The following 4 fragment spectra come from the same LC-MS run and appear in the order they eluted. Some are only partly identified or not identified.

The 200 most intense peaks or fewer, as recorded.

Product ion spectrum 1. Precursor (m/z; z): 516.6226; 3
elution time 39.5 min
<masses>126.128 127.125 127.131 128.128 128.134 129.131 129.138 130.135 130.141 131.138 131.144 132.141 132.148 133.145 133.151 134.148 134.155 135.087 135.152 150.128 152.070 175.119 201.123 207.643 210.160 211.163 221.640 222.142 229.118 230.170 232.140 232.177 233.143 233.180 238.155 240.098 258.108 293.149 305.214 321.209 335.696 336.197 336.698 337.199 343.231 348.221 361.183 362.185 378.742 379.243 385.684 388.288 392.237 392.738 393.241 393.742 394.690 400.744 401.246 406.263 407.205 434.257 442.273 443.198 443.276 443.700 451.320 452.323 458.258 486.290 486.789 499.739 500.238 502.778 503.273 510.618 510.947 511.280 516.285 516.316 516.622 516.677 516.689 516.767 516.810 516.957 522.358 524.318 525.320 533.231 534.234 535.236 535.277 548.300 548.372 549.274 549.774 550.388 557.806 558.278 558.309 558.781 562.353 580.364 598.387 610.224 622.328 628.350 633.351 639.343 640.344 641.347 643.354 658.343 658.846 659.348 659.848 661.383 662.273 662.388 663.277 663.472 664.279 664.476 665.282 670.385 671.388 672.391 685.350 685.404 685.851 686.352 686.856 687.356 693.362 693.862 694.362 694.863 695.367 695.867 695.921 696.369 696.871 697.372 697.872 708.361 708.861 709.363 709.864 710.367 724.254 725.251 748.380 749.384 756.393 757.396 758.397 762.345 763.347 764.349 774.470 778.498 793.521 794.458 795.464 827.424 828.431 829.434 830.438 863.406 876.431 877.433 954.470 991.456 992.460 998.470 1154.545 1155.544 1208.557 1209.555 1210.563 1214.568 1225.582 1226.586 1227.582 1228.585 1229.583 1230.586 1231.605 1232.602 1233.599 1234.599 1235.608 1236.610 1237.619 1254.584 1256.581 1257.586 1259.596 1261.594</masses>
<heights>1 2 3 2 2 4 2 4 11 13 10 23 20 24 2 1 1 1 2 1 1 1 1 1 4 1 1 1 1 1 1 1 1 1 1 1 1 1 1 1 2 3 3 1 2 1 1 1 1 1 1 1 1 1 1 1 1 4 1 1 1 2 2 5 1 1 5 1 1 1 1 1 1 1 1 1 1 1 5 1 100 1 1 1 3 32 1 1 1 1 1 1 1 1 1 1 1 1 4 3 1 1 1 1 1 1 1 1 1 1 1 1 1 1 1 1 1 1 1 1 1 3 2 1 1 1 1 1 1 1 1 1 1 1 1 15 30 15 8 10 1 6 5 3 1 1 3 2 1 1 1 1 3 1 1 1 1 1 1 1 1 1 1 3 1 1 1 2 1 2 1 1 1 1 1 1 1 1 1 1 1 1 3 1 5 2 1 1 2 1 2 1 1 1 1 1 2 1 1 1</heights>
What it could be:
* (+304.21)-EAQDDLVK(+304.21) plus a sodium ion in place of a proton (+21.982 Da), site not determined | weak, 40%
Identified fragments:
- 126.128: reporter
- 127.125: reporter
- 127.131: reporter
- 128.128: reporter
- 128.134: reporter
- 129.131: reporter
- 129.138: reporter
- 130.135: reporter
- 130.141: reporter
- 131.138: reporter
- 131.144: reporter
- 132.141: reporter
- 132.148: reporter
- 133.145: reporter
- 133.151: reporter
- 134.148: reporter
- 134.155: reporter
- 135.152: reporter
- 305.214: cleaved tag
- 400.744: y(4)++
- 401.246: y(4)++ M+1
- 406.263: a(1)
- 434.257: b(1)
- 451.320: y(1)
- 452.323: y(1) M+1
- 458.258: y(5)++
- 510.618: parent-H2O+++
- 510.947: parent-NH3+++
- 511.280: parent-NH3+++ M+1
- 516.622: parent+++
- 550.388: y(2)
- 557.806: y(7)++
- 558.309: y(7)++ M+1
- 633.351: b(3)
- 663.472: y(3)
- 664.476: y(3) M+1
- 748.380: b(4)
- 749.384: b(4) M+1
- 998.470: b(6)

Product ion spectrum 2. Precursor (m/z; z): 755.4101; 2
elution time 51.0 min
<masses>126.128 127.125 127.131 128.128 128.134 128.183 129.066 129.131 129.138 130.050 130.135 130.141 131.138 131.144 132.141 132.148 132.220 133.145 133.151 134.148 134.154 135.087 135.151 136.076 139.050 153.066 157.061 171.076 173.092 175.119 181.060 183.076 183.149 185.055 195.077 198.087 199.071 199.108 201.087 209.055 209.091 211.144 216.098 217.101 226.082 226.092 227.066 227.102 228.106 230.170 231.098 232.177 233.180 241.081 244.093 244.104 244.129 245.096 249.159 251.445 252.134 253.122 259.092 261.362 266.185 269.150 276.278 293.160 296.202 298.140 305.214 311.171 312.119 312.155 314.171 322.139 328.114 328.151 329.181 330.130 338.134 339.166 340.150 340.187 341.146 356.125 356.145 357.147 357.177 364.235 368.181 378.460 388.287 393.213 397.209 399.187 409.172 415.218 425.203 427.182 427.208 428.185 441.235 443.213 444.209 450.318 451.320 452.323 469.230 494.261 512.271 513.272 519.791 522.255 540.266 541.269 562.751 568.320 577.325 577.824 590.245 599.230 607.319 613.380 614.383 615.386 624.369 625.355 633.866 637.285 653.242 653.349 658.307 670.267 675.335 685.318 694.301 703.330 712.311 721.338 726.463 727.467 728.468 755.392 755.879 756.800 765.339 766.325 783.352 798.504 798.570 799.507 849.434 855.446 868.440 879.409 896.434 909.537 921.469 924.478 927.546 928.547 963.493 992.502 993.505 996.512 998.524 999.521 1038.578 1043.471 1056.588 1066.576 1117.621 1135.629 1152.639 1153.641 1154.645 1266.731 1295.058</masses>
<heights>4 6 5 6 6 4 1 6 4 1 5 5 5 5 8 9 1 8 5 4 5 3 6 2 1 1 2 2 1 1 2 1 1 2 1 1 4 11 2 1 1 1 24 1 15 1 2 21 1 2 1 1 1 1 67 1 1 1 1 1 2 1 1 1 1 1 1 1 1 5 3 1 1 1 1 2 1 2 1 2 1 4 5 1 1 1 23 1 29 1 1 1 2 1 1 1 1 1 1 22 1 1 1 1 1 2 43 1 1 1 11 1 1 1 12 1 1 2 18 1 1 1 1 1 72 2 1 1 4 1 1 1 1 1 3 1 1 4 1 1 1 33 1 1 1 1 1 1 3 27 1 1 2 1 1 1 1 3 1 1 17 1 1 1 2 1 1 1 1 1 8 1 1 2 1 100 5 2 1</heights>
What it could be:
* NEIPEEALYK(+304.21) | very strong, 99%
Elemental formula: C62[13C]7H109N13[15N]2O22
Explained intensity: 88%
From protein: Plasma membrane calcium-transporting ATPase 1 (Atp2b1, G5E829)
Identified fragments:
- 126.128: reporter
- 127.125: reporter
- 127.131: reporter
- 128.128: reporter
- 128.134: reporter
- 129.131: reporter
- 129.138: reporter
- 130.135: reporter
- 130.141: reporter
- 131.138: reporter
- 131.144: reporter
- 132.141: reporter
- 132.148: reporter
- 133.145: reporter
- 133.151: reporter
- 134.148: reporter
- 134.154: reporter
- 135.151: reporter
- 136.076: immonium Y
- 173.092: int(EA-CO)
- 183.076: int(EA-H2O)
- 183.149: int(IP-CO)
- 199.108: int(PE-CO)
- 201.087: int(EA)
- 209.091: int(PE-H2O)
- 211.144: int(IP)
- 216.098: a(2)
- 217.101: a(2) M+1
- 226.082: b(2)-H2O
- 227.066: b(2)-NH3
- 227.102: int(PE)
- 228.106: int(PE) M+1
- 231.098: int(EE-CO)
- 241.081: int(EE-H2O)
- 244.093: b(2)
- 245.096: b(2) M+1
- 259.092: int(EE)
- 305.214: cleaved tag
- 312.119: int(EEA-H2O)
- 314.171: int(EAL)
- 329.181: a(3)
- 330.130: int(EEA)
- 338.134: int(PEE-H2O)
- 339.166: b(3)-H2O
- 340.150: b(3)-NH3
- 340.187: int(EIP)
- 356.145: int(PEE)
- 357.147: int(PEE) M+1
- 357.177: b(3)
- 427.182: int(PEEA)
- 428.185: int(PEEA) M+1
- 443.213: int(EEAL)
- 451.320: y(1)
- 452.323: y(1) M+1
- 469.230: int(EIPE)
- 519.791: y(6)-H2O++
- 540.266: int(PEEAL)
- 541.269: int(PEEAL) M+1
- 568.320: y(7)-H2O++
- 577.325: y(7)++
- 577.824: y(7)++ M+1
- 614.383: y(2)
- 615.386: y(2) M+1
- 625.355: y(8)-NH3++
- 633.866: y(8)++
- 694.301: b(6)-H2O
- 703.330: int(PEEALY)
- 712.311: b(6)
- 727.467: y(3)
- 728.468: y(3) M+1
- 765.339: b(7)-H2O
- 766.325: b(7)-NH3
- 783.352: b(7)
- 798.504: y(4)
- 799.507: y(4) M+1
- 868.440: a(8)
- 879.409: b(8)-NH3
- 896.434: b(8)
- 909.537: y(5)-H2O
- 927.546: y(5)
- 928.547: y(5) M+1
- 1038.578: y(6)-H2O
- 1056.588: y(6)
- 1135.629: y(7)-H2O
- 1153.641: y(7)
- 1154.645: y(7) M+1
- 1266.731: y(8)

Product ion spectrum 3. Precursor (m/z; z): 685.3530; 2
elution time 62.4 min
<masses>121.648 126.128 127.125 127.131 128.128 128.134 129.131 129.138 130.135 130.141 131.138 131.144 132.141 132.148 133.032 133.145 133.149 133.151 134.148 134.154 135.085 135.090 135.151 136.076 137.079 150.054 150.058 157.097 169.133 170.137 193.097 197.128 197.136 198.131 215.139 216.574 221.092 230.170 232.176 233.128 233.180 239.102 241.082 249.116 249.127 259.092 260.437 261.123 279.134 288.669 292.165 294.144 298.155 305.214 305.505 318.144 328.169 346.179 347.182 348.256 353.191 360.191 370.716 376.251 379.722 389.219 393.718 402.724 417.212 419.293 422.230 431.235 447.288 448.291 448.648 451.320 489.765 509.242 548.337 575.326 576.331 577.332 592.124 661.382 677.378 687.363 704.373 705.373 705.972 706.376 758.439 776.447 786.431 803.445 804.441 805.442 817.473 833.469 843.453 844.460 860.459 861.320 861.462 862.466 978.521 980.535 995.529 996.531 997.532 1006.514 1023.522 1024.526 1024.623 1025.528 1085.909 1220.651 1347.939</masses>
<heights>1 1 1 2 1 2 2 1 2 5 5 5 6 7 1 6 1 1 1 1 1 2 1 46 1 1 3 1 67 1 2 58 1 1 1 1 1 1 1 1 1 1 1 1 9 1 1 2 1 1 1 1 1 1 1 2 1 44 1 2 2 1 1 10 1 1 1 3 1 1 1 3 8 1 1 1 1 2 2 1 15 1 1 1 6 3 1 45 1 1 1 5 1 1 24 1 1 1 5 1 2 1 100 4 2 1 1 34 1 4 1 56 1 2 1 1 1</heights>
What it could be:
* (+304.21)-AAEEVGYPVM | very strong, 99%
Elemental formula: C55[13C]7H97N11[15N]2O19S
Explained intensity: 95%
From protein: Acetyl-CoA carboxylase 1 (Acaca, Q5SWU9)
Identified fragments:
- 126.128: reporter
- 127.125: reporter
- 127.131: reporter
- 128.128: reporter
- 128.134: reporter
- 129.131: reporter
- 129.138: reporter
- 130.135: reporter
- 130.141: reporter
- 131.138: reporter
- 131.144: reporter
- 132.141: reporter
- 132.148: reporter
- 133.145: reporter
- 133.149: reporter
- 133.151: reporter
- 134.148: reporter
- 134.154: reporter
- 135.151: reporter
- 136.076: immonium Y
- 137.079: immonium Y M+1
- 150.058: y(1)
- 157.097: int(VG)
- 169.133: int(PV-CO)
- 170.137: int(PV-CO) M+1
- 193.097: int(GY-CO)
- 197.128: int(PV)
- 198.131: int(PV) M+1
- 221.092: int(GY)
- 233.128: int(YP-CO)
- 241.082: int(EE-H2O)
- 249.127: y(2)
- 259.092: int(EE)
- 261.123: int(YP)
- 305.214: cleaved tag
- 318.144: int(GYP)
- 328.169: y(3)-H2O
- 346.179: y(3)
- 347.182: y(3) M+1
- 348.256: a(1)
- 360.191: int(YPV)
- 376.251: b(1)
- 417.212: int(VGYP)
- 419.293: a(2)
- 447.288: b(2)
- 448.291: b(2) M+1
- 509.242: y(4)
- 548.337: a(3)
- 576.331: b(3)
- 577.332: b(3) M+1
- 677.378: a(4)
- 687.363: b(4)-H2O
- 705.373: b(4)
- 706.376: b(4) M+1
- 776.447: a(5)
- 786.431: b(5)-H2O
- 804.441: b(5)
- 805.442: b(5) M+1
- 833.469: a(6)
- 843.453: b(6)-H2O
- 844.460: b(6)-H2O M+1
- 861.462: b(6)
- 862.466: b(6) M+1
- 996.531: a(7)
- 997.532: a(7) M+1
- 1006.514: b(7)-H2O
- 1024.526: b(7)
- 1025.528: b(7) M+1
- 1220.651: b(9)

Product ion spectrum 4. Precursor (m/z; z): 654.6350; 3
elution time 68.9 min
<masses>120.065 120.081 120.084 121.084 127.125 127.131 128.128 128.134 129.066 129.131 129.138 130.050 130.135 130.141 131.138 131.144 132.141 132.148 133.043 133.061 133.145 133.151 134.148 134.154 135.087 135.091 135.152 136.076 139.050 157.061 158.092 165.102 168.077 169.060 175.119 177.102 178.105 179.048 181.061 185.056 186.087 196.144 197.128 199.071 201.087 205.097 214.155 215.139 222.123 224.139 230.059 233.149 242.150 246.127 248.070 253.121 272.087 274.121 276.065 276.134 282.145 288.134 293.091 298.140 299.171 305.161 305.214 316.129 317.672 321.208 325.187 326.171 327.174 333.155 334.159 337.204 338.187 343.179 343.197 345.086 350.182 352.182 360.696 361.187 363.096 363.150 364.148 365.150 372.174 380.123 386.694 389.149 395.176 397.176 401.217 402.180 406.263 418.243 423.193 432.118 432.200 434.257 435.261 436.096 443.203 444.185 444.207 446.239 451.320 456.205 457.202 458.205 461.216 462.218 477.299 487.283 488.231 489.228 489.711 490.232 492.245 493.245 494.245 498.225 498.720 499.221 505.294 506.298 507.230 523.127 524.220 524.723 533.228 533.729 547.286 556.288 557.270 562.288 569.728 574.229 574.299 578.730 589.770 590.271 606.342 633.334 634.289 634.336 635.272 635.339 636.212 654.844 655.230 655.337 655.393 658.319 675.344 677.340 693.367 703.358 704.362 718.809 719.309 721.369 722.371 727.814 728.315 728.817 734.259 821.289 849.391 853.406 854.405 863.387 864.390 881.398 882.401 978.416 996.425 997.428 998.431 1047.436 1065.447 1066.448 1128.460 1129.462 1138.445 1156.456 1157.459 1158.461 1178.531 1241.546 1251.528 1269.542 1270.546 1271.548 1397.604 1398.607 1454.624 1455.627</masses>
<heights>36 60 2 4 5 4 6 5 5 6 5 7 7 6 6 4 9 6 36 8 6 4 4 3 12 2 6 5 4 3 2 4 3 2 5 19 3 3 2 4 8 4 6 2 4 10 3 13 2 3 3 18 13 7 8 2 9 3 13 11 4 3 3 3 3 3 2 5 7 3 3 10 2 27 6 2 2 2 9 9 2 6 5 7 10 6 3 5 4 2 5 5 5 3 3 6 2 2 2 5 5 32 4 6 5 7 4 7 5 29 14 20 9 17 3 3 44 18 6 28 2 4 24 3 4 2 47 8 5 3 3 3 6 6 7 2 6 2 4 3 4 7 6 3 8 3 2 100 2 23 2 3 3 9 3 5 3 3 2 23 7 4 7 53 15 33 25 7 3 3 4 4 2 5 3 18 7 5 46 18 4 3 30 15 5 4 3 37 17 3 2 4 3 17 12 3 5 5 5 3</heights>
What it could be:
* (+304.21)-EAESC(+57.02)DC(+57.02)LQGFQLT | very strong, 99%
Elemental formula: C75[13C]7H129N19[15N]2O30S2
Explained intensity: 60%
Identified fragments:
- 120.065: y(1)
- 120.081: immonium F
- 121.084: immonium F M+1
- 127.125: reporter
- 127.131: reporter
- 128.128: reporter
- 128.134: reporter
- 129.131: reporter
- 129.138: reporter
- 130.135: reporter
- 130.141: reporter
- 131.138: reporter
- 131.144: reporter
- 132.141: reporter
- 132.148: reporter
- 133.043: immonium C(cam)
- 133.145: reporter
- 133.151: reporter
- 134.148: reporter
- 134.154: reporter
- 135.152: reporter
- 158.092: int(QG-CO)
- 177.102: int(GF-CO)
- 178.105: int(GF-CO) M+1
- 186.087: int(QG)
- 201.087: int(AE)
- 205.097: int(GF)
- 214.155: int(LQ-CO)
- 215.139: y(2)-H2O
- 230.059: int(SC(+57.02)-H2O)
- 233.149: y(2)
- 242.150: int(LQ)
- 246.127: int(C(+57.02)L-CO)
- 248.070: int(SC(+57.02))
- 274.121: int(C(+57.02)L)
- 276.065: int(C(+57.02)D)
- 276.134: int(FQ)
- 299.171: int(LQG)
- 305.214: cleaved tag
- 333.155: int(QGF)
- 334.159: int(QGF) M+1
- 343.197: y(3)-H2O
- 345.086: int(SC(+57.02)D-H2O)
- 363.096: int(SC(+57.02)D)
- 389.149: int(DC(+57.02)L)
- 402.180: int(C(+57.02)LQ)
- 406.263: a(1)
- 434.257: b(1)
- 435.261: b(1) M+1
- 436.096: int(C(+57.02)DC(+57.02))
- 446.239: int(LQGF)
- 461.216: int(QGFQ)
- 477.299: a(2)
- 487.283: b(2)-H2O
- 505.294: b(2)
- 506.298: b(2) M+1
- 523.127: int(SC(+57.02)DC(+57.02))
- 547.286: y(5)-H2O
- 606.342: a(3)
- 634.336: b(3)
- 635.339: b(3) M+1
- 675.344: y(6)-H2O
- 703.358: b(4)-H2O
- 704.362: b(4)-H2O M+1
- 721.369: b(4)
- 722.371: b(4) M+1
- 853.406: a(5)
- 854.405: a(5) M+1
- 863.387: b(5)-H2O
- 864.390: b(5)-H2O M+1
- 881.398: b(5)
- 882.401: b(5) M+1
- 978.416: b(6)-H2O
- 996.425: b(6)
- 997.428: b(6) M+1
- 998.431: b(6) M+2
- 1128.460: a(7)
- 1129.462: a(7) M+1
- 1138.445: b(7)-H2O
- 1156.456: b(7)
- 1157.459: b(7) M+1
- 1158.461: b(7) M+2
- 1241.546: a(8)
- 1251.528: b(8)-H2O
- 1269.542: b(8)
- 1270.546: b(8) M+1
- 1271.548: b(8) M+2
- 1397.604: b(9)
- 1398.607: b(9) M+1
- 1454.624: b(10)
- 1455.627: b(10) M+1

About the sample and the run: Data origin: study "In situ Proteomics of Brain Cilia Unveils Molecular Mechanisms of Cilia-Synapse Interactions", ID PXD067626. The sample originates from Mus musculus. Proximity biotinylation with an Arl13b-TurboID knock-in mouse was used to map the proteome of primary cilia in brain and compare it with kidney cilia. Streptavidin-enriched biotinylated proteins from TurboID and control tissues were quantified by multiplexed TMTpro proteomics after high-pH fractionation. Recorded for this sample: extract: streptavidin-enriched biotinylated proteins; fraction: fraction 2. Cleaved with trypsin. The technique used to fragment the peptides was HCD.